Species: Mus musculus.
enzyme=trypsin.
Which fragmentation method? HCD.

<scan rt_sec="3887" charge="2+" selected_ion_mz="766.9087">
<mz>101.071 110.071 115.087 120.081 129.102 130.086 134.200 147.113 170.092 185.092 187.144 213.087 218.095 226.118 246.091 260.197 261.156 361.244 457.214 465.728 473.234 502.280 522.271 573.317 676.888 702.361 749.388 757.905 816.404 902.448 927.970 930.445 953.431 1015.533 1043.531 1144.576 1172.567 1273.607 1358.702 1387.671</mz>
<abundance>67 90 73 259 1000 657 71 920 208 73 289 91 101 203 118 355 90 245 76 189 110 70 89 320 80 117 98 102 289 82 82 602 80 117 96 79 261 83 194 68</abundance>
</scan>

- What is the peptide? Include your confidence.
  RTMLAENNLETLK (prob. 99%)

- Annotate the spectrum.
  129.102: y(1)-H2O, 130.086: y(1)-NH3, 147.113: y(1), 260.197: y(2), 361.244: y(3), 457.214: b(8)-NH3++, 465.728: b(8)++, 502.280: b(4), 522.271: b(9)++, 573.317: b(5), 702.361: b(6), 757.905: parent-H2O++, 816.404: b(7), 902.448: a(8), 930.445: b(8), 1015.533: a(9), 1043.531: b(9), 1144.576: a(10), 1172.567: b(10), 1358.702: y(12)-H2O